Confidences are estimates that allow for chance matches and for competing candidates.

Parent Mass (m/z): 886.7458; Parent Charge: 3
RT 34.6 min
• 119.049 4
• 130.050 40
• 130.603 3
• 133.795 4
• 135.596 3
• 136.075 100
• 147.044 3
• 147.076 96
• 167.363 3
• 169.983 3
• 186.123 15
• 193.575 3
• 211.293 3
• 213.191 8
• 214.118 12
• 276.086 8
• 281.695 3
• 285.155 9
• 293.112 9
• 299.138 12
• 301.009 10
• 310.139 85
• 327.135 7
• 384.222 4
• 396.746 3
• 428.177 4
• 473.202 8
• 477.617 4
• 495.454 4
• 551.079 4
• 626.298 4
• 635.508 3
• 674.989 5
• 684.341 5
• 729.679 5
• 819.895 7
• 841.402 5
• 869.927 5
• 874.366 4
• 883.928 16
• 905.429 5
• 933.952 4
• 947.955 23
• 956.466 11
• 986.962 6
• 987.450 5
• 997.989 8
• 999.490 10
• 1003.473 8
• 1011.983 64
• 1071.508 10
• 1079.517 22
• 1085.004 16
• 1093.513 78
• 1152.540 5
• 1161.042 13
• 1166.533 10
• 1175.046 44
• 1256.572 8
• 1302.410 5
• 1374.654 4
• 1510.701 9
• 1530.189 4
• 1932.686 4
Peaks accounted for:
m/z 136.075: imm(Y)
m/z 186.123: a_2
m/z 214.118: b_2
m/z 285.155: b_3
m/z 327.135: y_2-H2O
m/z 384.222: b_4
m/z 684.341: b_6
m/z 819.895: b_14^2+
m/z 883.928: b_15^2+
m/z 947.955: b_16^2+
m/z 999.490: b_8
m/z 1003.473: b_17-NH3^2+
m/z 1011.983: b_17^2+
Sequences that fit:
* NVAVYHK[Lactyl]DSTVSHQQQQQYYY | 0.75
* NVAVYHK[Lactyl]DSTVSHQQQQYQYY | 0.15

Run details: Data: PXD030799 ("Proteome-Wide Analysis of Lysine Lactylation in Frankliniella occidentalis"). The biological material was derived from Frankliniella sp. BIOUG14947-G11. Sample conditions: material: whole insect; extract: anti-lactyllysine immunoaffinity enrichment. The digestion used trypsin. Acquisition details: instrument Q Exactive HF, fragmentation HCD.